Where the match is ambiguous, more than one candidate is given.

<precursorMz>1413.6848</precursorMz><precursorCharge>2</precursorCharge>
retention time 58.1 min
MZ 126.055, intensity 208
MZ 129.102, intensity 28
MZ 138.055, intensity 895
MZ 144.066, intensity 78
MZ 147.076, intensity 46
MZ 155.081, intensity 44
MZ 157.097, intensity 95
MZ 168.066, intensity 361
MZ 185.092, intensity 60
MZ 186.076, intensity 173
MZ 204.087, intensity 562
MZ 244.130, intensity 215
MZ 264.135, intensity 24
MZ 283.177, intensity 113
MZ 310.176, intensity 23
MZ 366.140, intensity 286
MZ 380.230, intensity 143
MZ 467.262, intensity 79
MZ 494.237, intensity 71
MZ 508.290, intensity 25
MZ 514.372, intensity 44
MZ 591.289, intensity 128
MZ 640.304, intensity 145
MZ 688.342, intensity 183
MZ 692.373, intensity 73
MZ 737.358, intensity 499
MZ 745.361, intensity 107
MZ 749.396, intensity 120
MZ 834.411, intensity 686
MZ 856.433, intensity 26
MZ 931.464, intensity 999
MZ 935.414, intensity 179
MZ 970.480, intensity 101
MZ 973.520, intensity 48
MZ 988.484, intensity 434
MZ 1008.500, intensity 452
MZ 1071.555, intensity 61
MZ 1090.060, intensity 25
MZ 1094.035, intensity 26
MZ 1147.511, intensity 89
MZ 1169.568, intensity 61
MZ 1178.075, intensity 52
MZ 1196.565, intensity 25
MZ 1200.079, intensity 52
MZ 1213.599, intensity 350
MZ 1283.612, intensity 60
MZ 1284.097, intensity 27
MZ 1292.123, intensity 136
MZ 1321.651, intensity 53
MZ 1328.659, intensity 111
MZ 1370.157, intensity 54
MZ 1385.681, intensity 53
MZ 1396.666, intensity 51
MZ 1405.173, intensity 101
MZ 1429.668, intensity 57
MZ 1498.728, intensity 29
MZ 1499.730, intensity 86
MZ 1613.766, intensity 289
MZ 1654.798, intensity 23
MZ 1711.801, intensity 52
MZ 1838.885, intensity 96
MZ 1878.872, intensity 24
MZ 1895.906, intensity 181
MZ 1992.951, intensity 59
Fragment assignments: 147.076: y1 +Q; 244.130: y2 +P; 640.304: y7; 737.358: y8 +P; 834.411: y9 +P; 931.464: y10 +P; 988.484: y11 +G; 1213.599: y13 +PQ; 1321.651: y27 2+; 1370.157: y28 2+ +P; 185.092: b2 +SP; 467.262: b5 +PGK; 692.373: b7 +PQ; 749.396: b8 +G; 1071.555: b11 +PPQ; 1328.659: b13 +QE; 1385.681: b14 +G; 1499.730: b15 +N; 1613.766: b16 +N; 1838.885: b18 +PQ; 1895.906: b19 +G; 1992.951: b20 +P; 1094.035: b22 2+ +PP; 1178.075: b24 2+ +PA; 1292.123: b27 2+ +GGN; 1196.565: y13-NH3; 264.135: b3-H2O; 1878.872: b19-NH3; 1169.568: b24-NH3 2+; 1283.612: b27-NH3 2+; 157.097: a2; 1405.173: p-NH3 2+; 155.081: internal PG; 283.177: internal PGK; 380.230: internal PPGK; 494.237: internal PPAGGN; 508.290: internal PGKPQ
Best hit: SPPGKPQGPPQQEGNNPQGPPPPAGGNPQ - confident
Elemental formula: C121H184N38O41
Calculated mass: 2825.3481 Da
Bond coverage: 18 of 28
Measured neutral mass: 2825.355 Da
Residues whose order the peaks leave open: P3-K5, P6-Q7, P9-Q11, Q12-E13, P17-Q18, P23-A24, G25-N27

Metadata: Source species: Homo sapiens. Sample details: material: stimulated saliva; extract: LysC and trypsin digest; method: nano-LC C18 reversed phase, Q Exactive HF, top12 DDA HCD. Tandem mass spectra were obtained by HCD.